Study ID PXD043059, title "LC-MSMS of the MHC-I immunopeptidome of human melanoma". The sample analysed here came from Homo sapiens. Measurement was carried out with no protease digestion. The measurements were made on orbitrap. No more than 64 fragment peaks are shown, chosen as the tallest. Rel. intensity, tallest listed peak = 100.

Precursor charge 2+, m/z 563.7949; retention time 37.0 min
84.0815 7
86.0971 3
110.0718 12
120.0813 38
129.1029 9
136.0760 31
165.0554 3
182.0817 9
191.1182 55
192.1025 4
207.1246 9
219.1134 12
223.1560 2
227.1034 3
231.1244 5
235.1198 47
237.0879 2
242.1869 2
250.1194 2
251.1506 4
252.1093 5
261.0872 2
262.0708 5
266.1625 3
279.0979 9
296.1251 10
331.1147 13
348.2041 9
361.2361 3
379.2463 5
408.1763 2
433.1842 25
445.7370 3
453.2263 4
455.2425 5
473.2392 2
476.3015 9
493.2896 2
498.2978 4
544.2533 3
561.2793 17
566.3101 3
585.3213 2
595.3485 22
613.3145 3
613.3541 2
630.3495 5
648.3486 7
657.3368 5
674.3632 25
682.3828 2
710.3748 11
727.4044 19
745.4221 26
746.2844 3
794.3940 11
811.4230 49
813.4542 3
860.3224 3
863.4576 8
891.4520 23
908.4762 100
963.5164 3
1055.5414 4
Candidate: AFPHIKHNY (very high, 99%)
Modifications: none | Molecular formula: C54H75N15O12 | Calculated monoisotopic mass: 1125.5720 Da | Precursor error: +2.9 ppm | Explained intensity: 78% | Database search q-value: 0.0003 | Source protein: X-ray repair cross-complementing protein 5 (XRCC5, P13010) | Residues: 408-416 | Organism: Homo sapiens | Order taken from the database: none
Peak identities:
y1: 182.0817
y2: 296.1251
y3: 433.1842
y4: 561.2793
y5: 674.3632
y6: 811.4230
y7: 908.4762
y8: 1055.5414
b2: 219.1134
b4: 453.2263
b5: 566.3101
y2-NH3: 279.0979
y4-NH3: 544.2533
y5-NH3: 657.3368
y6-NH3: 794.3940
y7-NH3: 891.4520
b7-H2O: 813.4542
a2: 191.1182
PH-CO internal: 207.1246
HI-CO internal: 223.1560
PH internal: 235.1198
IK internal: 242.1869
HI internal: 251.1506
HN internal: 252.1093
KH internal: 266.1625
PHI internal: 348.2041
HIK internal: 379.2463
PHIK internal: 476.3015
IKHN internal: 493.2896
PHIKH internal: 613.3541
PHIKHN internal: 727.4044
immonium K-NH3: 84.0815
immonium L/I: 86.0971
immonium H: 110.0718
immonium F: 120.0813
immonium Y: 136.0760